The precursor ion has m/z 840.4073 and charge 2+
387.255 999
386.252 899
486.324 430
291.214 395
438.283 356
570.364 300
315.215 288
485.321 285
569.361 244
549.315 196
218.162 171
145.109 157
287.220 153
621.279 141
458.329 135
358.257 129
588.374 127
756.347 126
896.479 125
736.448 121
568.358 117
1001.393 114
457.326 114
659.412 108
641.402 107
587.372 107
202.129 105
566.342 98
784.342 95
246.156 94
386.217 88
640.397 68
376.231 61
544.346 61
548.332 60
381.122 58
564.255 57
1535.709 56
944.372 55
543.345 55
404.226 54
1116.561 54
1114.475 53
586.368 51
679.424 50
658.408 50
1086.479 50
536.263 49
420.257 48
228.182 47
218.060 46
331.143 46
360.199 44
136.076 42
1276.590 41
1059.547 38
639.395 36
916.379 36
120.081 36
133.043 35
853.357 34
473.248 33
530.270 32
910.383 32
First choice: (itraq4)-TGTC(cam)GYC(cam)GLQFK(itraq4)
ID confidence: almost certain
Formula: C67[13C]6H114N18[15N]2O21S2 | Theoretical neutral mass: 1678.8051 Da | Matched intensity: 37% | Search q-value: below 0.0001 | Protein: NADH dehydrogenase [ubiquinone] iron-sulfur protein 6, mitochondrial (Ndufs6, P52503) | Residues: 101-112 | Taxon: Mus musculus | Measured neutral mass: 1678.800 Da | Residues whose order the peaks leave open: G2-T3
Identified fragments:
imm(F) 120.081
imm(C(cam)) 133.043
imm(Y) 136.076
whole tag 145.109
a1 218.162
b1 246.156
y1 291.214
int(C(cam)GL) 331.143
a3 376.231
int(C(cam)GY) 381.122
b3-H2O 386.217
b3 404.226
y2 438.283
y7++ 530.270
a4 536.263
y3-H2O 548.332
y3-NH3 549.315
b4 564.255
y3 566.342
b5 621.279
y4 679.424
y5 736.448
a6 756.347
b6 784.342
y6 896.479
a7 916.379
b7 944.372
b8 1001.393
y7 1059.547
a9 1086.479
b9 1114.475
y8 1116.561
y9 1276.590

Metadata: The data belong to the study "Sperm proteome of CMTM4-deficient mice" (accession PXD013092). The origin of the sample is Mus musculus. Experimental condition: material: sperm; itraq mix: Cmtm4 knockout and wild type. Proteins were cut into peptides with trypsin. MS instrument: Q Exactive.